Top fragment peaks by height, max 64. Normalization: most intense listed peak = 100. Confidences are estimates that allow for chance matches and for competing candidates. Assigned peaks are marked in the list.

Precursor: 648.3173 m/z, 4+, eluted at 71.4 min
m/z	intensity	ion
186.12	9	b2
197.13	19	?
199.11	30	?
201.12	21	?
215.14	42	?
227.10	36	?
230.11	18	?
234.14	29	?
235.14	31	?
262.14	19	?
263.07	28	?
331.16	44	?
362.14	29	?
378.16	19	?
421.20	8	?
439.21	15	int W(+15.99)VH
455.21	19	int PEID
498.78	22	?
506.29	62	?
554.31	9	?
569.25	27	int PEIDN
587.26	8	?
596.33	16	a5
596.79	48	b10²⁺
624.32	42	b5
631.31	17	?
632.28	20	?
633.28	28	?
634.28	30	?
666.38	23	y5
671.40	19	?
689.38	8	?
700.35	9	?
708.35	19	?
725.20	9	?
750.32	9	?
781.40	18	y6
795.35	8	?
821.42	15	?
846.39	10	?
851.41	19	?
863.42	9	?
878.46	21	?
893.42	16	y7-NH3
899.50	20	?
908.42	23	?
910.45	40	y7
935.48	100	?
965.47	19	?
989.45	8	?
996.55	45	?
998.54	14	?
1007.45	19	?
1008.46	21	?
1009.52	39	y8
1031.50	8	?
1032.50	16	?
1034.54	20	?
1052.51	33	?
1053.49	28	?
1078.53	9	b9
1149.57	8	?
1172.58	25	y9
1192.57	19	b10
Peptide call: GKW(+15.99)VHPEIDNPEYVEDKDLYK - 60%; alternatively GKWVH(+15.99)PEIDNPEYVEDKDLYK - 15%
The site of the modification is ambiguous.
Observed mass: 2589.240 Da

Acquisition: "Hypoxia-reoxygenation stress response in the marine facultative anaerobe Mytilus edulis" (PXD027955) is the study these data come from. The sample under study is from Mytilus edulis. Conditions of this sample: material: digestive gland mitochondria; extract: phosphoprotein enrichment; treatment: hypoxia-reoxygenation (10 min anoxia, 15 min reoxygenation). Protein cleavage by trypsin. For these measurements the instrument was Q Exactive.